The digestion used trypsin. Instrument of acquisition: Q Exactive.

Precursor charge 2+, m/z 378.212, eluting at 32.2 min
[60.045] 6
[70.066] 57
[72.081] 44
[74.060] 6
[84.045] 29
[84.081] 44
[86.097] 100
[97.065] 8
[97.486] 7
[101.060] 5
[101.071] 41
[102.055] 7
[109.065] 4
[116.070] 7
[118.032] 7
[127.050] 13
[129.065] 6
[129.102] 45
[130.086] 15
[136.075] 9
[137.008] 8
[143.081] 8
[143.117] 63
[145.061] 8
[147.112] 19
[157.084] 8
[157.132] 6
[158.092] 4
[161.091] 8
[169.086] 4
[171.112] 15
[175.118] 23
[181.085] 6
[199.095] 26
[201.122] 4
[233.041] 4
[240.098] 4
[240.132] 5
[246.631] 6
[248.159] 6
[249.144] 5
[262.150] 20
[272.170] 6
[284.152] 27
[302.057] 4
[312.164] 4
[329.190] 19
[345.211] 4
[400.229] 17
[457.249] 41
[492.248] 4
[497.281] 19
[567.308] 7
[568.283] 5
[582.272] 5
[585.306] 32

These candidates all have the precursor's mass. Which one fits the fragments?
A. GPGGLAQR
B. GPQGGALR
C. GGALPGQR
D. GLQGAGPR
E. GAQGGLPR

GLQGAGPR, listed as D.

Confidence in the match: secure
Annotated peaks: 70.07 (Imm-P), 84.05 (Imm-Q-NH3), 86.10 (Imm-L/I), 101.07 (Imm-Q), 129.07 (internal GA), 143.12 (a2), 158.09 (y1-NH3), 171.11 (b2), 175.12 (y1), 272.17 (y2), 312.16 (y3-NH3), 329.19 (y3), 400.23 (y4), 457.25 (y5), 568.28 (y6-NH3), 585.31 (y6)